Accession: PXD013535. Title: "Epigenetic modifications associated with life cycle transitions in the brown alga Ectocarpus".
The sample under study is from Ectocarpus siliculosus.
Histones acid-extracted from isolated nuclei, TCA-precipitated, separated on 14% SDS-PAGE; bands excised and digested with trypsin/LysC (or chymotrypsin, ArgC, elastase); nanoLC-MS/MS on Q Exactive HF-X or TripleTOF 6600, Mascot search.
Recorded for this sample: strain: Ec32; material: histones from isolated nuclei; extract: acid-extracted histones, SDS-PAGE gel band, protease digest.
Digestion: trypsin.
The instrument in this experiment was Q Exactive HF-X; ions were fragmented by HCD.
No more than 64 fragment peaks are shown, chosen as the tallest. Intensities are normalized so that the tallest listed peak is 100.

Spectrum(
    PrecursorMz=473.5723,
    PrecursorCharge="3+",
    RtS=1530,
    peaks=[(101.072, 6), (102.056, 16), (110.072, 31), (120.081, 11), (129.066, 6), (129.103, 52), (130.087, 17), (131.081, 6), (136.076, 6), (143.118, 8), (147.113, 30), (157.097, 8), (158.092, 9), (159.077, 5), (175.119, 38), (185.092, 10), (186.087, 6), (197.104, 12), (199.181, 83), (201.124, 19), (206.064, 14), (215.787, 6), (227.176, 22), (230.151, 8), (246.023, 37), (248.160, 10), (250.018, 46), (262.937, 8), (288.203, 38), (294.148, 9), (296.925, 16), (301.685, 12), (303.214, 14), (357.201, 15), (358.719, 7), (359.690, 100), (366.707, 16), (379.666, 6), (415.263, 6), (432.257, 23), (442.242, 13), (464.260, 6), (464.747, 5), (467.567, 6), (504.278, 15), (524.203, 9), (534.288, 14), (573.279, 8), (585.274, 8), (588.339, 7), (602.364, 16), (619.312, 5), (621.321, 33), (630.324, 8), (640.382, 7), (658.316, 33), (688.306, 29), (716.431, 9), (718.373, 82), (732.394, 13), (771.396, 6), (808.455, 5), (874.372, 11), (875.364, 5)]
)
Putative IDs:
1. RWETDEGIEKR (99%)
Modified residues: none
Molecular formula: C60H95N19O21
Calculated monoisotopic mass: 1417.6950 Da
Precursor mass error: +0.1 ppm
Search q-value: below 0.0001
Protein: Uncharacterized protein (Esi_0035_0155, D7FYY7)
Position in protein: 69-79
Taxon: Ectocarpus siliculosus
Residues the ladder does not order: R1-T4
Annotated peaks: 175.12 y1, 303.21 y2, 432.26 y3, 602.36 y5, 301.69 y5++, 573.28 b4, 688.31 b5, 874.37 b7, 158.09 y1-NH3, 357.20 y6-H2O++, 467.57 p-H2O+++, 102.06 E immonium